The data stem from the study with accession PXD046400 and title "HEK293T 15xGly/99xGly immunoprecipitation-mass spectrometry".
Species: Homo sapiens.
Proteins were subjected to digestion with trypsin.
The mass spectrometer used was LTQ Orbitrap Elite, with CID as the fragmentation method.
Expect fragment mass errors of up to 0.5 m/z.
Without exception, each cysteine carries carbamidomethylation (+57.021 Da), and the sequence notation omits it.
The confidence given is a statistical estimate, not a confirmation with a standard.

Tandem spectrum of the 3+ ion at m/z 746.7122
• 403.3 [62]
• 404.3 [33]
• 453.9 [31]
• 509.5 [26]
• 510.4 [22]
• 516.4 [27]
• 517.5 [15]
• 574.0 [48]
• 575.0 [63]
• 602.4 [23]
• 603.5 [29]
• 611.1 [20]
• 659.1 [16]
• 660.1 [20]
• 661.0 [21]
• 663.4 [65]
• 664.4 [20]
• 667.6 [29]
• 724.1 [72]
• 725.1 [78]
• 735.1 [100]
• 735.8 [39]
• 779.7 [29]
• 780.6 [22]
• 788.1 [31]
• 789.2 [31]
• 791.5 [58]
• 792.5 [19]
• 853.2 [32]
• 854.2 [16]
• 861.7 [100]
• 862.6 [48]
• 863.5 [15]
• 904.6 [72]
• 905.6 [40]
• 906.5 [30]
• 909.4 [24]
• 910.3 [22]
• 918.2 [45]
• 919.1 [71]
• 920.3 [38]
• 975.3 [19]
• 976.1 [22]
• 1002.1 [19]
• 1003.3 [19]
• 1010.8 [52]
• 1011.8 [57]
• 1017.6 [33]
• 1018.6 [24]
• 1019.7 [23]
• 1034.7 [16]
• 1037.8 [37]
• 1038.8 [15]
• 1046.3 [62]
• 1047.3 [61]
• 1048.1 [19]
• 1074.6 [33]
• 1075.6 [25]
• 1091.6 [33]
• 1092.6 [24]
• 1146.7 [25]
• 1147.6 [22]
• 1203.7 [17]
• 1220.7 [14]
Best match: no reliable match
Measured neutral mass: 2237.115 Da